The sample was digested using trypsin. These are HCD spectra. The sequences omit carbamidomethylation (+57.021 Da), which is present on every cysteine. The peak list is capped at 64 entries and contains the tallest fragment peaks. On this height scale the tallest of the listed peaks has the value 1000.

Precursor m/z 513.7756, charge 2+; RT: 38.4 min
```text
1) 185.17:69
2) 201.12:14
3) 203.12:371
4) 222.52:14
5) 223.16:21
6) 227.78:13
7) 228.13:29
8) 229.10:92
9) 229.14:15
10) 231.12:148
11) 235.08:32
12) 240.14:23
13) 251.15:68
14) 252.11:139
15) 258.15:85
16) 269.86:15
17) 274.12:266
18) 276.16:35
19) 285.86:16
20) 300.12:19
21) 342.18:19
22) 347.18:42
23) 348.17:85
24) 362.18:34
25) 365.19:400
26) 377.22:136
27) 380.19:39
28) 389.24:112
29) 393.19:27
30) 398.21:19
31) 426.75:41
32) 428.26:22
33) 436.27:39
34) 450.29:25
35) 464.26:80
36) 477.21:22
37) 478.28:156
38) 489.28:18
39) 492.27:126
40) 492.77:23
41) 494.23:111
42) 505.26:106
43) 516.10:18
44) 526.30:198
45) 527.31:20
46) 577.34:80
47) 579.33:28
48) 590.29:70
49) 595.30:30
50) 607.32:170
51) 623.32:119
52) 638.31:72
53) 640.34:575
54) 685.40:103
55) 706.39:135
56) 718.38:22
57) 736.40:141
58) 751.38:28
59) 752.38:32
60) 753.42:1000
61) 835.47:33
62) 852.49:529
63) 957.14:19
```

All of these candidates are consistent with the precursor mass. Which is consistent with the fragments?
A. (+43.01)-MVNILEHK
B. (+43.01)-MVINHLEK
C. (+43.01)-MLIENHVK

(B)
Matched b and y ions per candidate: 6 for A, 10 for B and 2 for C.

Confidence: 0.99
Assignments: 753.42 [y(6)], 640.34 [y(5)], 852.49 [y(7)], 365.19 [internal INH], 274.12 [b(2)], 526.30 [y(4)], 478.28 [internal INHL], 736.40 [y(6)-NH3], 252.11 [internal NH], 377.22 [y(6)²⁺], 623.32 [y(5)-NH3], 389.24 [y(3)], 494.23 [internal NHLE], 505.26 [precursor-NH3²⁺], 258.15 [y(2)-H2O], 464.26 [internal VINH], 638.31 [b(5)], 251.15 [internal HL], 426.75 [y(7)²⁺], 380.19 [internal HLE], 276.16 [y(2)], 362.18 [internal HLE-H2O], 835.47 [y(7)-NH3], 228.13 [internal IN], 223.16 [internal HL-CO]